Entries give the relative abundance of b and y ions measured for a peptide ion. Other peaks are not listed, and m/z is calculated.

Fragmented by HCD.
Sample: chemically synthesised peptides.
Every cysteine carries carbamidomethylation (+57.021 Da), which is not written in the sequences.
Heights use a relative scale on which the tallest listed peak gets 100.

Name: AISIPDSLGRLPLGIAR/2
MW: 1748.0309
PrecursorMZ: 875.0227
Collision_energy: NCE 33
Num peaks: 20
175.119 35 y1
185.128 23 b2
246.156 5 y2
272.160 42 b3
416.262 4 y4
533.348 5 y10++
576.864 100 y11++
626.398 16 y6
682.904 22 y13++
739.482 14 y7
782.962 8 y15++
839.504 2 y16++
1010.563 5 b10
1123.647 3 b11
1152.721 2 y11
1333.784 3 b13
1364.801 6 y13
1390.805 3 b14
1503.889 3 b15
1574.927 8 b16

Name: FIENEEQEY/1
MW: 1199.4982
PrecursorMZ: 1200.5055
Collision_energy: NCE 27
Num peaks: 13
182.081 18 y1
261.160 33 b2
311.124 7 y2
390.202 25 b3
439.182 17 y3
504.245 33 b4
568.225 8 y4
633.288 100 b5
762.330 52 b6
811.310 12 y6
890.389 40 b7
940.353 9 y7
1019.432 55 b8

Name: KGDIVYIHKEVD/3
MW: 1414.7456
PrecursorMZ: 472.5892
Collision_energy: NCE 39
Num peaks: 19
134.045 100 y1
186.124 11 b2
233.113 16 y2
301.151 71 b3
314.158 28 y5++
370.701 5 y6++
414.235 97 b4
452.232 10 y7++
490.251 87 y4
513.303 76 b5
527.806 9 b9++
592.327 10 b10++
627.310 96 y5
676.366 33 b6
740.394 19 y6
789.451 12 b7
903.457 13 y7
926.509 9 b8
1002.525 8 y8

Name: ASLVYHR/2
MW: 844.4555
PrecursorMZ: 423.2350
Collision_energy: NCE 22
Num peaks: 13
159.076 9 b2
175.119 25 y1
272.160 30 b3
287.658 10 y4++
312.178 11 y2
344.200 71 y5++
371.229 8 b4
387.716 64 y6++
475.241 100 y3
574.310 71 y4
671.351 5 b6
687.394 30 y5
774.426 9 y6

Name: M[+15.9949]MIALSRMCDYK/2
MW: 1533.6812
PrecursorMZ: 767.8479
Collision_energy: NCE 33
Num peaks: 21
147.113 44 y1
279.083 49 b2
310.176 100 y2
392.167 56 b3
425.203 4 y3
463.204 12 b4
572.268 7 y9++
585.234 8 y4
613.263 4 b10++
628.810 17 y10++
694.330 8 y11++
716.274 5 y5
872.375 6 y6
950.462 4 b8
959.407 30 y7
1072.491 36 y8
1110.493 6 b9
1143.529 95 y9
1225.520 40 b10
1256.613 56 y10
1387.653 9 y11

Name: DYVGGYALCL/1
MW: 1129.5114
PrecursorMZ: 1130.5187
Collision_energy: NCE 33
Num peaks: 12
132.102 1 y1
279.098 42 b2
292.133 100 y2
378.166 15 b3
435.187 6 b4
476.254 2 y4
492.209 24 b5
655.272 20 b6
726.309 27 b7
753.360 1 y7
839.393 5 b8
852.428 1 y8

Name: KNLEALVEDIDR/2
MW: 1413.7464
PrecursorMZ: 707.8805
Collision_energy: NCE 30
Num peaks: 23
175.119 52 y1
243.145 24 b2
290.146 6 y2
356.229 24 b3
403.230 46 y3
449.256 2 b8++
485.272 20 b4
518.257 23 y4
556.309 20 b5
643.833 1 y11++
647.299 48 y5
669.393 21 b6
746.368 69 y6
768.461 14 b7
859.452 69 y7
897.504 6 b8
930.489 100 y8
1012.531 12 b9
1059.532 78 y9
1125.615 2 b10
1172.616 73 y10
1240.642 7 b11
1286.659 67 y11

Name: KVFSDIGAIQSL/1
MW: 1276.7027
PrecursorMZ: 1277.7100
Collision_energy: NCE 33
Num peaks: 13
132.102 5 y1
228.171 13 b2
347.193 19 y3
375.239 15 b3
460.277 7 y4
462.271 12 b4
577.298 81 b5
690.382 70 b6
701.419 10 y7
747.404 20 b7
818.441 100 b8
931.525 47 b9
1059.583 6 b10

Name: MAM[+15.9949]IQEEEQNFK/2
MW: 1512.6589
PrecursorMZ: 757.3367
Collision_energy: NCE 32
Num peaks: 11
147.113 26 y1
203.085 29 b2
350.120 100 b3
536.283 16 y4
665.325 30 y5
720.305 18 b6
794.368 31 y6
923.411 38 y7
1051.469 34 y8
1164.553 49 y9
1311.589 17 y10

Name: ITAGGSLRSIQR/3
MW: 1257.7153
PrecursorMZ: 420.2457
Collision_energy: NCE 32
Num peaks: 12
175.119 29 y1
215.139 6 b2
303.178 2 y2
416.262 2 y3
422.238 1 b9++
458.770 2 y8++
487.281 21 y9++
503.294 10 y4
522.799 89 y10++
542.809 1 b11++
573.323 100 y11++
843.468 2 b9

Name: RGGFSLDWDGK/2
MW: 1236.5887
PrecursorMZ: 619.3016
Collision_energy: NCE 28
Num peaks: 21
147.113 15 y1
204.134 100 y2
214.130 1 b2
271.151 1 b3
319.161 25 y3
367.179 1 y6++
367.185 1 b7++
418.220 3 b4
460.225 1 b8++
505.241 53 y4
505.252 53 b5
517.738 1 b9++
618.336 15 b6
733.352 92 y6
733.363 92 b7
820.384 2 y7
919.442 15 b8
1024.473 1 y9
1034.469 71 b9
1081.495 2 y10
1091.490 17 b10